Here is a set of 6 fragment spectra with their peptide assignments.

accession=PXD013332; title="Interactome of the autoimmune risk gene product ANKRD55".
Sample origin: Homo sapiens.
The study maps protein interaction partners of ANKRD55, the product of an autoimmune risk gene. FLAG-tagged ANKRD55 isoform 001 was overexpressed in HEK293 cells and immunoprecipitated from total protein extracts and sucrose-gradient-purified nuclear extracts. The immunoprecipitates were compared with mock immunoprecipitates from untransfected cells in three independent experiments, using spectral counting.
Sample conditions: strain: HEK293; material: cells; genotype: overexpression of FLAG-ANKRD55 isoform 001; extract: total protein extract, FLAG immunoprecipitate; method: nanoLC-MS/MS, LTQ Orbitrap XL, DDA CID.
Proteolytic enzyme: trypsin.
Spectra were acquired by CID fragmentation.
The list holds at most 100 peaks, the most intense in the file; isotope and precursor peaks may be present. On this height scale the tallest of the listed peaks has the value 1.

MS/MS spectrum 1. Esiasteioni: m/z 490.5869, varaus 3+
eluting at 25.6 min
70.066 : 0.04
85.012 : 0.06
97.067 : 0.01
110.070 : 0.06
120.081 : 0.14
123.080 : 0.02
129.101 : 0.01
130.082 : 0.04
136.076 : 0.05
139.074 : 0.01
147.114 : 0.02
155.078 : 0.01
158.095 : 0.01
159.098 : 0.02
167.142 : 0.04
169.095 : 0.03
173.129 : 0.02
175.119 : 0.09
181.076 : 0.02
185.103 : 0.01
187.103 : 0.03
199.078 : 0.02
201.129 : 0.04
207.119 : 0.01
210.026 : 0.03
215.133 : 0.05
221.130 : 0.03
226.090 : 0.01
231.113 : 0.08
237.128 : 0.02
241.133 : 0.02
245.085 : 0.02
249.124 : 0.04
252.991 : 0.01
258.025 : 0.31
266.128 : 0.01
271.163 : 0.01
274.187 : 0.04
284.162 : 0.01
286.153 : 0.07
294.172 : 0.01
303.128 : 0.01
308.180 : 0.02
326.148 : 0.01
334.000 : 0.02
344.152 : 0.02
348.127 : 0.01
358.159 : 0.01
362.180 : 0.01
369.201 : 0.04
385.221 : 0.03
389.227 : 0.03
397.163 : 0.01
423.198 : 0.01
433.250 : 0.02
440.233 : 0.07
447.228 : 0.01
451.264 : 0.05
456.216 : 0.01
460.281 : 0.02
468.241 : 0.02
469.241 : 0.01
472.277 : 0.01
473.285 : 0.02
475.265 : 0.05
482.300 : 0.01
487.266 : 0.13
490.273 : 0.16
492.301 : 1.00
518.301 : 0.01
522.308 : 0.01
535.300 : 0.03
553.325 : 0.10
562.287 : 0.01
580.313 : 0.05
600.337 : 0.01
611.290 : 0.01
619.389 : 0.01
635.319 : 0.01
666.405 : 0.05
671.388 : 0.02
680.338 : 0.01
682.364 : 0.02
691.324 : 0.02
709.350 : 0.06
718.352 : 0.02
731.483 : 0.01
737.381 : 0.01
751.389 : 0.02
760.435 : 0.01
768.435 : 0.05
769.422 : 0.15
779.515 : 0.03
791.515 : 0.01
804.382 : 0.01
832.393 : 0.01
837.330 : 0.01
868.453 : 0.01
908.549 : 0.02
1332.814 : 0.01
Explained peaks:
ion	m/z
y1 +R	175.119
y3 +HG	369.201
y3 2+	185.103
y4 +A	440.233
y5 +I	553.325
y6 +I	666.405
y8 +EL	908.549
b3 +VDE	344.152
y1-NH3	158.095
imm. H	110.070
Leading candidate: VDEAM(+15.99)ELIIAHGR
Reliability: probable

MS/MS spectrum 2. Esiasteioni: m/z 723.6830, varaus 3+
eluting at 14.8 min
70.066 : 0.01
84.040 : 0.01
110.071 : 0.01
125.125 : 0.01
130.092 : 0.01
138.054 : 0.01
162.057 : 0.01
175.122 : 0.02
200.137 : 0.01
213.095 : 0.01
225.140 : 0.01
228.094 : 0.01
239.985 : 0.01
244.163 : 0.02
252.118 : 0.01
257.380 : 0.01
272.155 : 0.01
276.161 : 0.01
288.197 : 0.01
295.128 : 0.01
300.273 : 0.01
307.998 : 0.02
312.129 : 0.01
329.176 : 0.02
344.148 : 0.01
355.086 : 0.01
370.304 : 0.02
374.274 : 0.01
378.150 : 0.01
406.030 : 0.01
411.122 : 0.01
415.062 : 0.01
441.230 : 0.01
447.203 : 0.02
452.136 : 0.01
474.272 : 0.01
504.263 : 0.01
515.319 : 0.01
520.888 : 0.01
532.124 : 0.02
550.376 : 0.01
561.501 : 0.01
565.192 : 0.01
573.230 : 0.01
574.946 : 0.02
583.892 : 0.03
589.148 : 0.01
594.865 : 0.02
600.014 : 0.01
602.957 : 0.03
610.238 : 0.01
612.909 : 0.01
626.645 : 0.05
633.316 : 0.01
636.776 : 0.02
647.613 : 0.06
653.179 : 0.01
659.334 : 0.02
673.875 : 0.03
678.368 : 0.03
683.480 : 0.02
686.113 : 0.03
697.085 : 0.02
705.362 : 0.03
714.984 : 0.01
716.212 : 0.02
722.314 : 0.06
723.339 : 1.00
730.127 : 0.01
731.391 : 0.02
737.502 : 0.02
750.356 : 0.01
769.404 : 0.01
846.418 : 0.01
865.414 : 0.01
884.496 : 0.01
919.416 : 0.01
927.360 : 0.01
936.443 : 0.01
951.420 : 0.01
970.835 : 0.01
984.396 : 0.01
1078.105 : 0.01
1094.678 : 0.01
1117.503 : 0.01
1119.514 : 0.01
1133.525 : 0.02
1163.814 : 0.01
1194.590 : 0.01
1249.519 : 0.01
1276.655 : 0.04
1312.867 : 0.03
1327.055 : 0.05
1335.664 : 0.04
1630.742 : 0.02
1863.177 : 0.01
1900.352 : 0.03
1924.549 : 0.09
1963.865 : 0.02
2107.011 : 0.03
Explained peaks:
ion	m/z
y1 +R	175.122
y8	731.391
y9 +D	846.418
b10	1194.590
y7-NH3 2+	329.176
y13-H2O 2+	636.776
imm. P	70.066
Leading candidate: LQQQQRPEDAEDGAEGGGKR
Reliability: probable

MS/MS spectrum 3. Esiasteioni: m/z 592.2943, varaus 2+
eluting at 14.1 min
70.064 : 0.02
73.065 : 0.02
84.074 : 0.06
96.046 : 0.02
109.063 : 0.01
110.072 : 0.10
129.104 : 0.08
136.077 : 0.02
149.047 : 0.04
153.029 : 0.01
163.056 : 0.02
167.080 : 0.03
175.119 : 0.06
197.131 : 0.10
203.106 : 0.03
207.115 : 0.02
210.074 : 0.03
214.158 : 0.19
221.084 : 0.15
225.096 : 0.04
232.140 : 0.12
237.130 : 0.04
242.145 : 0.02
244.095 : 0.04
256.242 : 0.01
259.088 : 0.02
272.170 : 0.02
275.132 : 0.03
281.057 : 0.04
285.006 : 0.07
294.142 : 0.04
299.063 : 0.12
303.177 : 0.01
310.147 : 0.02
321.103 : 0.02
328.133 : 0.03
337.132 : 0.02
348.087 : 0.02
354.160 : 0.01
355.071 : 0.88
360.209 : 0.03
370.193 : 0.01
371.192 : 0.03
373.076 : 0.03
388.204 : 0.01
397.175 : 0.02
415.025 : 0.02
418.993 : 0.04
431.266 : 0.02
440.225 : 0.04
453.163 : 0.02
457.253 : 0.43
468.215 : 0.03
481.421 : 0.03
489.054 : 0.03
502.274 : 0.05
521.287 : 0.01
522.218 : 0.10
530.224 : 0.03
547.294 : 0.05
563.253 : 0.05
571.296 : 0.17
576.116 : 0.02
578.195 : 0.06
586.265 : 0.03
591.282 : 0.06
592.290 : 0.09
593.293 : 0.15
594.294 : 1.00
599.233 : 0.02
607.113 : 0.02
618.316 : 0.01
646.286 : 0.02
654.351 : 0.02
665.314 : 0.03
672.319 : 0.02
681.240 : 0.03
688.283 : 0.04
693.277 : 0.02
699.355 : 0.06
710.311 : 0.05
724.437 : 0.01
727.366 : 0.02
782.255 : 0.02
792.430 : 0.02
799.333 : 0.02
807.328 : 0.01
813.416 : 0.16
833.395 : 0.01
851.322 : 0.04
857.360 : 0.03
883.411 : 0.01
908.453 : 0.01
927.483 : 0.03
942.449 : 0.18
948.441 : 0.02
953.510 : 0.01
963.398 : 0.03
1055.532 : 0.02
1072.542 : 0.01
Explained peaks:
ion	m/z
y1 +R	175.119
y2 +G	232.140
y4 +PQ	457.253
y5 +N	571.296
y6 +Q	699.355
y8 +EN	942.449
y9 +L	1055.532
b3 +QLE	371.192
y4-NH3	440.225
b4-NH3	468.215
b6-NH3	710.311
a2	214.158
imm. P	70.064
Leading candidate: QLENQNPQGR
Reliability: confident

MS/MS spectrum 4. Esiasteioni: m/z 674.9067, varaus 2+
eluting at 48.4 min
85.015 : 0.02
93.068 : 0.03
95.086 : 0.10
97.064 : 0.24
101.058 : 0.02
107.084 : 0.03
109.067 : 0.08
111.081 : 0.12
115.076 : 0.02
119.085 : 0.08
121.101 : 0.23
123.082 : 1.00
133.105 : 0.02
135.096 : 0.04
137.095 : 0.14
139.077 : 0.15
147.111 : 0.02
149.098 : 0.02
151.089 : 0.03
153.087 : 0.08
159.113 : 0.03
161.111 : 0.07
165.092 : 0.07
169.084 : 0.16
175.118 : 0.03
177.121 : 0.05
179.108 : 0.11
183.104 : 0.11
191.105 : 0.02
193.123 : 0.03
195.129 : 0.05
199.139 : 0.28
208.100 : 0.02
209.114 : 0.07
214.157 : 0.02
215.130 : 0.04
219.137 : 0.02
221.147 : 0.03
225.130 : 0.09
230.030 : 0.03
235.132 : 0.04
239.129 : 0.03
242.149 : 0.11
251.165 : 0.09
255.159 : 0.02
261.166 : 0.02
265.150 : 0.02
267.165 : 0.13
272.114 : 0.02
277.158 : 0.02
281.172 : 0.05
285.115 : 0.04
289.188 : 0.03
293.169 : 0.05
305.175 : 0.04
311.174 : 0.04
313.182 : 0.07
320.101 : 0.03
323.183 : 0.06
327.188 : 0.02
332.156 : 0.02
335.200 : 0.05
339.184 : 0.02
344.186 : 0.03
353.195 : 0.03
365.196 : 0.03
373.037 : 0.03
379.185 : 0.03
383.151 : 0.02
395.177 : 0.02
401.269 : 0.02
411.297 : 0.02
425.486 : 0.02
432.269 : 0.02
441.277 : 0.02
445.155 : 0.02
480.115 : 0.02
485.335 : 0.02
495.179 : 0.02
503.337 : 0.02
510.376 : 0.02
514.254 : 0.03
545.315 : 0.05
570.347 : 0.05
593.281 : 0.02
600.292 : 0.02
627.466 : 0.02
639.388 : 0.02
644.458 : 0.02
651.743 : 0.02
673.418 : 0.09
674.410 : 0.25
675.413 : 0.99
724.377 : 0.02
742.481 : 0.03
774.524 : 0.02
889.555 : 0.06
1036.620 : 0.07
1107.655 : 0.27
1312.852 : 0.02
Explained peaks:
ion	m/z
y1 +R	175.118
y5	627.466
y6 +F	774.524
y7 +D	889.555
y8 +F	1036.620
y9 +A	1107.655
b2 +LQ	242.149
b3 +A	313.182
y9-H2O 2+	545.315
a2	214.157
Leading candidate: LQAFDFLLLLR
Reliability: probable

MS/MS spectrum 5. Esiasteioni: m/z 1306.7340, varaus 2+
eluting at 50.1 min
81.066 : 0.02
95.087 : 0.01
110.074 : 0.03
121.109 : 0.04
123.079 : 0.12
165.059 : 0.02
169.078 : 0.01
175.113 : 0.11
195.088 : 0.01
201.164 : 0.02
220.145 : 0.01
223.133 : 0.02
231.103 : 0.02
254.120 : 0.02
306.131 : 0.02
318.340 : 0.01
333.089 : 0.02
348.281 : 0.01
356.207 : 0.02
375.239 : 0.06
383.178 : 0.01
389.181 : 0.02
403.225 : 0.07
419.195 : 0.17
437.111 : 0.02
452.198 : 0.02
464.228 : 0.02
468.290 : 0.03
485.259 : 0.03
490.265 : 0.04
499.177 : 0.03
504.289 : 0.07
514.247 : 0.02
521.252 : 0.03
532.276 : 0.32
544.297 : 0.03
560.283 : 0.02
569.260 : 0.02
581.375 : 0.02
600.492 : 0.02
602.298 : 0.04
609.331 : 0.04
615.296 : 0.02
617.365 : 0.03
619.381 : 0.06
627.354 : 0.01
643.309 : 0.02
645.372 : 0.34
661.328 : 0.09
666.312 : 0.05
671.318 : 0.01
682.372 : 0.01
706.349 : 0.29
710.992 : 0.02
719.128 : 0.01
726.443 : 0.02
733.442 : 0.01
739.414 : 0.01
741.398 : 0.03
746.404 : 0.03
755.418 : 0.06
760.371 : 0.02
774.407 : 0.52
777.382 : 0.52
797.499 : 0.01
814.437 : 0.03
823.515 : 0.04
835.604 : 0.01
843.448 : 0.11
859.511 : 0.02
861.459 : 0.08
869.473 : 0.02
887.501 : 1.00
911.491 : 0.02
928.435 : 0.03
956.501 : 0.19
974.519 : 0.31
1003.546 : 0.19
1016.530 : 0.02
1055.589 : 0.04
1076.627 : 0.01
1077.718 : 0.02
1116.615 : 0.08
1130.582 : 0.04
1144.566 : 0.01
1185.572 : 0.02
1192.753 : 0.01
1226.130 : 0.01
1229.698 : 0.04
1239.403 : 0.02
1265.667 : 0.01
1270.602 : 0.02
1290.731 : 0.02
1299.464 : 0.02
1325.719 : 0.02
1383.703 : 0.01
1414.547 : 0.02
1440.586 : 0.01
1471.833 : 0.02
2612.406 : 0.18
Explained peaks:
ion	m/z
y3 +SLR	375.239
y4 +D	490.265
y6 +SE	706.349
y7 +A	777.382
y9 +LL	1003.546
y10 +L	1116.615
y11 +L	1229.698
b4	419.195
b5 +L	532.276
b6 +L	645.372
b7 +E	774.407
b8 +L	887.501
b9 +S	974.519
b6-H2O	627.354
b8-H2O	869.473
b9-H2O	956.501
a5	504.289
Leading candidate: ITGM(+15.99)LLELSPAQLLLLLASEDSLR
Reliability: confident

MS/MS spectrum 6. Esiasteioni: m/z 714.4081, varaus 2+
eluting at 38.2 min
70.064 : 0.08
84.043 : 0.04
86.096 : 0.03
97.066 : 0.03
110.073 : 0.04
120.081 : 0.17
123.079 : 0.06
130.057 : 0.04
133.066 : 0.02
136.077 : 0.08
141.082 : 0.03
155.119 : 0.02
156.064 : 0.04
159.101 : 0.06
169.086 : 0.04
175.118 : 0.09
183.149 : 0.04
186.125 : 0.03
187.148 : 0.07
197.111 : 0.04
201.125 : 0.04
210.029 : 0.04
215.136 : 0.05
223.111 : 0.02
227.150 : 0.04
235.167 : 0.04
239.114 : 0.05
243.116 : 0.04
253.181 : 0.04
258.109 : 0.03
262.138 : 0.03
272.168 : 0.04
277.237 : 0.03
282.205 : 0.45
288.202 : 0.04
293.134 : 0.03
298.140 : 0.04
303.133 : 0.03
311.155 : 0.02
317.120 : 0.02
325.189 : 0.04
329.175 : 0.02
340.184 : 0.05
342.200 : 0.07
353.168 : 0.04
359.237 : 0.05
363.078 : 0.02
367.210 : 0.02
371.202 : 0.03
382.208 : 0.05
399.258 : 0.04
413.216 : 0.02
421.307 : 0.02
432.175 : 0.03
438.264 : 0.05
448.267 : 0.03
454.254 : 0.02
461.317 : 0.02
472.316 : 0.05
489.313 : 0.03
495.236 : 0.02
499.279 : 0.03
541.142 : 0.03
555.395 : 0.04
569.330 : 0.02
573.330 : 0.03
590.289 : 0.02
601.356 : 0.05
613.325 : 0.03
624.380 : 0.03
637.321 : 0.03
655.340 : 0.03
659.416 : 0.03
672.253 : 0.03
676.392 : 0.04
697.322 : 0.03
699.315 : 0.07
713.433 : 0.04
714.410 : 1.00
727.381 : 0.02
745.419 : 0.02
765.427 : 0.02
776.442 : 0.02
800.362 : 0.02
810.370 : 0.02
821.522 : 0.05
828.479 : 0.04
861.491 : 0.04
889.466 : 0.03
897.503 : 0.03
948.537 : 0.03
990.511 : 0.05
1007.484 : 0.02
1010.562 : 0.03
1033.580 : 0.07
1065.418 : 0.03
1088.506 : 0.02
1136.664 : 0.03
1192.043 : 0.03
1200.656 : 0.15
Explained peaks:
ion	m/z
y1 +R	175.118
y2 +L	288.202
y3 +A	359.237
y4 +I	472.316
y5 +E	601.356
y7 +M(+15.99)L	861.491
y8 +E	990.511
y10 +PL	1200.656
b4	325.189
b5 +L	438.264
y10-CH4SO	1136.664
imm. P	70.064
imm. E-H2O	84.043
imm. L/I	86.096
Leading candidate: GAVPLEM(+15.99)LEIALR
Reliability: confident